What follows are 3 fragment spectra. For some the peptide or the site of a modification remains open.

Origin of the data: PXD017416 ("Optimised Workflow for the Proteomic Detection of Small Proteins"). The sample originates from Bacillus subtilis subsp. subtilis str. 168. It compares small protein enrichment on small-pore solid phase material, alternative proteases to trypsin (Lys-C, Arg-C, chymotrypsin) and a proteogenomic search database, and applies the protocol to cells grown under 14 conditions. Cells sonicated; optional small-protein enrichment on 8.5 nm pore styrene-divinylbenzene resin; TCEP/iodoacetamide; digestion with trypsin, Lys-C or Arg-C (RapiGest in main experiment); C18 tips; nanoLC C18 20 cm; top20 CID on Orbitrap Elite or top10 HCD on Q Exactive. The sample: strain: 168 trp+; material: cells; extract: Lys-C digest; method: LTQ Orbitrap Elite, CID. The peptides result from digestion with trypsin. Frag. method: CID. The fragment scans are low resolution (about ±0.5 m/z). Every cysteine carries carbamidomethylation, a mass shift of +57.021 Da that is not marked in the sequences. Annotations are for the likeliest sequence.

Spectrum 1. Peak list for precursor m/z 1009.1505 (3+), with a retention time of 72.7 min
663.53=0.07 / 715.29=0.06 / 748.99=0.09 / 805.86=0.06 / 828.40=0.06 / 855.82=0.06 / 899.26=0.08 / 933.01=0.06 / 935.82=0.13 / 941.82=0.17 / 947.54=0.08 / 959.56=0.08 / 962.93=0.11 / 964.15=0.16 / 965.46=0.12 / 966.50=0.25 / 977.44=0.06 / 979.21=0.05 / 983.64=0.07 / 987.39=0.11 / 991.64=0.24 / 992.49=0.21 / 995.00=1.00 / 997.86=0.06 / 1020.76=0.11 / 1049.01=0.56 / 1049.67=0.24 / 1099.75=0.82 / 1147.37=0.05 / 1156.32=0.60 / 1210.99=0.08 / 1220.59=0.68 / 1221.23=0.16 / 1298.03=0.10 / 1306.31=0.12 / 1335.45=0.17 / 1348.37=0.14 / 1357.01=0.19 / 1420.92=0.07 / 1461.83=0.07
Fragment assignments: y20²⁺ at 1099.75, y22²⁺ at 1220.59, y21²⁺ at 1156.32, y19²⁺ at 1049.01, y24²⁺ at 1357.01, y23²⁺ at 1306.31, y18²⁺ at 1020.76, y17²⁺ at 962.93, y13²⁺ at 748.99, y16²⁺ at 899.26, y25³⁺ at 947.54, y25²⁺ at 1420.92, b6 at 715.29, b7 at 828.40, y14²⁺ at 805.86
Putative peptide: NAQTK(+43.01)EITGDQSVNGITYVDRETGEEK (0.60); (+43.01)-NAQTKEITGDQSVNGITYVDRETGEEK (0.30)
The peaks do not settle the modification site.
Protein: NADH dehydrogenase (ahpF, P42974) | Neutral mass: 3024.430 Da

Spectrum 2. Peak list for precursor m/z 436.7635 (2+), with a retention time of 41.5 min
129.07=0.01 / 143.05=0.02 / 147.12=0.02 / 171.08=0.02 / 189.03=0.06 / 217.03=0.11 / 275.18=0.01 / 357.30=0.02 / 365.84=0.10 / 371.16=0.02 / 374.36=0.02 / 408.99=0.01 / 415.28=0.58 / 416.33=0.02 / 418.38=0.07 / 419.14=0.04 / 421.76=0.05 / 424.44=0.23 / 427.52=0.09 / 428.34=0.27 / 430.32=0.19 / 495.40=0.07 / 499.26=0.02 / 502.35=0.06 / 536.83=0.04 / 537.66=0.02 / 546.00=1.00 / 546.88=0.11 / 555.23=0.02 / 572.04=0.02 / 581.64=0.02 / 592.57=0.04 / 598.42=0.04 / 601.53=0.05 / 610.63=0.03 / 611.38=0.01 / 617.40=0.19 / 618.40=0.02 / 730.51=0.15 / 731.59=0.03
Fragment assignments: y5 at 617.40, y6 at 730.51, y6²⁺ at 365.84, prec-H2O²⁺ at 427.52, y4 at 502.35, b5 at 598.42, y6 isotope at 731.59, b1 at 143.05, y3 at 374.36, b4 at 499.26, y1 at 147.12, y5 isotope at 618.40
Putative peptide: (+43.01)-VIDQVKK (0.90)
Modifications: carbamylation on the N-terminus | Mass error: -0.3 ppm | Protein: NADH dehydrogenase (ahpF, P42974) | Neutral mass: 871.512 Da

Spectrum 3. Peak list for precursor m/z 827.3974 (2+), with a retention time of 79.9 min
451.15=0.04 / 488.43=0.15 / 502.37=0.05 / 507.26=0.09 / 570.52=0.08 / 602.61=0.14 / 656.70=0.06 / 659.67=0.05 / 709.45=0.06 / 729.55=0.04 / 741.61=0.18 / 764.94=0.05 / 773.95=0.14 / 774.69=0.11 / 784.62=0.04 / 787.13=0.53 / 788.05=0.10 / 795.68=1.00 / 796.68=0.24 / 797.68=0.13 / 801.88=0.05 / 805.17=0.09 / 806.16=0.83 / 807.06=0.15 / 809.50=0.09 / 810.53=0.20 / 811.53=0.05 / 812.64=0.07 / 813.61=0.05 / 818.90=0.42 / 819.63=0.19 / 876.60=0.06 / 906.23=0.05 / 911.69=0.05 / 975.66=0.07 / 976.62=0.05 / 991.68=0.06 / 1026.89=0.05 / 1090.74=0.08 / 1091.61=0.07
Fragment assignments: y12²⁺ at 741.61, y8²⁺ at 488.43, y10²⁺ at 602.61, y9 at 1090.74, y8 at 975.66, y7 at 876.60, y4 at 502.37, y8 isotope at 976.62, y6 at 729.55, b3 at 451.15
Putative peptide: (+43.01)-EYDIDVM(+15.99)NLQRAK (0.85)
Modifications: carbamylation on the N-terminus and oxidation on M7 | Mass error: -1.6 ppm | Protein: NADH dehydrogenase (ahpF, P42974) | Neutral mass: 1652.780 Da